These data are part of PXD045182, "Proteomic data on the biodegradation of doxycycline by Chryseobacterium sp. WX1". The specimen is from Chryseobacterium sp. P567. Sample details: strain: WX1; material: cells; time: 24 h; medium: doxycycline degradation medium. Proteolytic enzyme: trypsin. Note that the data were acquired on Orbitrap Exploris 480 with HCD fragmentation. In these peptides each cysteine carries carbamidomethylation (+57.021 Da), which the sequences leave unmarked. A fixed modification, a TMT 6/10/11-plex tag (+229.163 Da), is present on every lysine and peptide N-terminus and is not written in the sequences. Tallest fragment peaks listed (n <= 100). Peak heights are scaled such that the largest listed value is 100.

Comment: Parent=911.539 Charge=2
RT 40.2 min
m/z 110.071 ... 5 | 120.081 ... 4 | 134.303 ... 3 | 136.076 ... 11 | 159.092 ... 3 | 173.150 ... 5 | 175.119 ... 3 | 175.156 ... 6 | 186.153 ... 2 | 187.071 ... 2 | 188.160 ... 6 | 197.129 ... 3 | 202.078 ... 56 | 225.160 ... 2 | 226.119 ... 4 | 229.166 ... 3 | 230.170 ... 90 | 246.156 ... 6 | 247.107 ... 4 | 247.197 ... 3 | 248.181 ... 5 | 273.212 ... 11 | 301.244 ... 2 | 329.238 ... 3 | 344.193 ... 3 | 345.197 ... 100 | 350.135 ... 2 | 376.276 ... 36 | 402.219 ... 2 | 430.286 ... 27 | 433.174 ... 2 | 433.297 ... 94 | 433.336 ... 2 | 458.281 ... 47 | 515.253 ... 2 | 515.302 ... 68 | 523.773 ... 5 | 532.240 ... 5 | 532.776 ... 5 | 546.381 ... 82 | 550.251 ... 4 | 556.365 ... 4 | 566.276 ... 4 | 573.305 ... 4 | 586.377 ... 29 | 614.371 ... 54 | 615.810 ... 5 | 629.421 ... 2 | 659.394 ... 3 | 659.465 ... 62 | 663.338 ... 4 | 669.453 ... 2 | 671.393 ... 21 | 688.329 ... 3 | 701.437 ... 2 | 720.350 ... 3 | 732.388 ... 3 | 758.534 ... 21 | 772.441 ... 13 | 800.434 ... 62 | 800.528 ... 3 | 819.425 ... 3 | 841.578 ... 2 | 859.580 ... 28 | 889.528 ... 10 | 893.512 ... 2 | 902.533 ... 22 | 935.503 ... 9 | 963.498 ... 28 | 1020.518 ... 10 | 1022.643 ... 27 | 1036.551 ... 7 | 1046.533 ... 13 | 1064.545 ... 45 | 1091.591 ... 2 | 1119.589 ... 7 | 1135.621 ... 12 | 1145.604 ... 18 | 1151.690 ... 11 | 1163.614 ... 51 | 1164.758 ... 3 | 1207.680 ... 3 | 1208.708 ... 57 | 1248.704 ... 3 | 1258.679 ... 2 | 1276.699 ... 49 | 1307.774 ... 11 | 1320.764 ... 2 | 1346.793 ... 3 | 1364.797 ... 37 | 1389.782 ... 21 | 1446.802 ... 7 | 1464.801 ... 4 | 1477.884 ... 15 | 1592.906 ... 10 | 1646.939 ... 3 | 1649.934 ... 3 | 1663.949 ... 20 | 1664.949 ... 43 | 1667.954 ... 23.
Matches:
#1 DIGVGEYTVILGK	99%
Monoisotopic mass: 1821.0653 Da | Intensity explained: 77% | Order taken from the database: none
Fragment matches:
136.076,immonium Y
187.071,int(GE)
230.170,whole tag
345.197,b1
350.135,int(GEY)
376.276,y1
433.297,y2
458.281,b2
515.302,b3
546.381,y3
586.377,a4
614.371,b4
659.465,y4
671.393,b5
758.534,y5
772.441,a6
800.434,b6
841.578,y6-H2O
859.580,y6
902.533,prec-H2O++
935.503,a7
963.498,b7
1022.643,y7
1036.551,a8
1046.533,b8-H2O
1064.545,b8
1135.621,a9
1145.604,b9-H2O
1151.690,y8
1163.614,b9
1208.708,y9
1248.704,a10
1258.679,b10-H2O
1276.699,b10
1307.774,y10
1346.793,y11-H2O
1364.797,y11
1389.782,b11
1446.802,b12
1477.884,y12